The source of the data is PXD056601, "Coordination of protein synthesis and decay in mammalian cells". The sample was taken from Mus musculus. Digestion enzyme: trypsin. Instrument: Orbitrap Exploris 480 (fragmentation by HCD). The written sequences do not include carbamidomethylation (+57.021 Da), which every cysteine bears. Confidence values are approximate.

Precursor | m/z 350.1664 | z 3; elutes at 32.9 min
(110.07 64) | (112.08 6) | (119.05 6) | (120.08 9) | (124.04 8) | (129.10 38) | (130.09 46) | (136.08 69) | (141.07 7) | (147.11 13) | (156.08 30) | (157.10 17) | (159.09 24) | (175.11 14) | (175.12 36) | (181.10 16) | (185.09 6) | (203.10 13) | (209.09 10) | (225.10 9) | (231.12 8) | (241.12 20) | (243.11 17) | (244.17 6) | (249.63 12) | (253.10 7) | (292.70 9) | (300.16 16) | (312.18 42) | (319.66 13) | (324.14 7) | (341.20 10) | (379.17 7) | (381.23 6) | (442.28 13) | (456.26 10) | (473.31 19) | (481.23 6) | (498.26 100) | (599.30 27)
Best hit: YKHDYVSH
Probability: 90%
Modifications: none
Theoretical neutral mass: 1047.4774 Da
Intensity explained: 25%
Backbone bonds with an ion: 3 of 7
Fragment annotation:
110.07 immonium H
136.08 immonium Y
156.08 y1
225.10 y2-H2O
243.11 y2
379.17 y6^2